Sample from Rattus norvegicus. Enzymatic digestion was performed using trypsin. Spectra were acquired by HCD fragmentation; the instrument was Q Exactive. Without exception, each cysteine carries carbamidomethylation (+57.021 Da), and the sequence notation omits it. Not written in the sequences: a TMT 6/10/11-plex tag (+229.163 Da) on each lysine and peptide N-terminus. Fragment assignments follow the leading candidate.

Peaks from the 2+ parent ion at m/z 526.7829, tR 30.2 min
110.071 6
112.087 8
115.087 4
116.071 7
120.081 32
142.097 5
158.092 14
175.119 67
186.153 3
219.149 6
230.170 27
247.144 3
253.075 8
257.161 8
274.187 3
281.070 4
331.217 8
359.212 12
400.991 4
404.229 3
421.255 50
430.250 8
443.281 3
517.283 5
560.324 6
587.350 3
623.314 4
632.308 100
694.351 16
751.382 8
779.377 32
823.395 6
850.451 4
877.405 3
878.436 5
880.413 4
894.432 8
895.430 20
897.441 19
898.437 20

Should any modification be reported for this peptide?
No modifications to list.

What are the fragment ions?
y1 = 175.119 | y2 = 274.187 | y3 = 421.255 | y5 = 623.314 | y6 = 694.351 | b1 = 359.212 | b2 = 430.250 | b3 = 517.283 | b4 = 632.308 | b5 = 779.377 | y1-NH3 = 158.092 | y2-NH3 = 257.161 | y3-NH3 = 404.229 | a1 = 331.217 | a5 = 751.382 | int FV-CO = 219.149 | int FV = 247.144 | Imm-R-NH3 = 112.087 | Imm-F = 120.081 | tag ion = 230.170

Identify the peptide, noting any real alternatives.
#1 EASDFVR (very strong)